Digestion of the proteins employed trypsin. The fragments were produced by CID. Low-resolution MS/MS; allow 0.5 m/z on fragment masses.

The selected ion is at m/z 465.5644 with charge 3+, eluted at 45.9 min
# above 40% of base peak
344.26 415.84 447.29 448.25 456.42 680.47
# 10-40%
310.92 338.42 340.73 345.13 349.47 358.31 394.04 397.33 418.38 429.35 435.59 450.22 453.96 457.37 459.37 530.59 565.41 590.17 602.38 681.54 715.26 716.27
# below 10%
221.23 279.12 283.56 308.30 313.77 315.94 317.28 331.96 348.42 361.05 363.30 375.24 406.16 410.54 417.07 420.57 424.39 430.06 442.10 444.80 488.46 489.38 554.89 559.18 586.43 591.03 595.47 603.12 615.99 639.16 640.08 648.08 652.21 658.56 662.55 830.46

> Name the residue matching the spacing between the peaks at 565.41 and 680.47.
The peaks are 115.06 apart, matching aspartate (D) with residue mass 115.03.

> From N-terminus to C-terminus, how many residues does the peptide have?
The peptide is 13 residues long.

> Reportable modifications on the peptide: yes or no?
None.

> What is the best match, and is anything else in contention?
DGKDEGLDFTVAK
Confidence: 0.85
Lower-ranked matches: something else 0.15

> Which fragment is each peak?
317.28,y3
340.73,y6++
349.47,b7-H2O++
358.31,b7++
397.33,y7++
415.84,b8++
418.38,y4
489.38,b9++
565.41,y5
602.38,b6
615.99,b12-H2O++
680.47,y6
681.54,y6 isotope
830.46,b8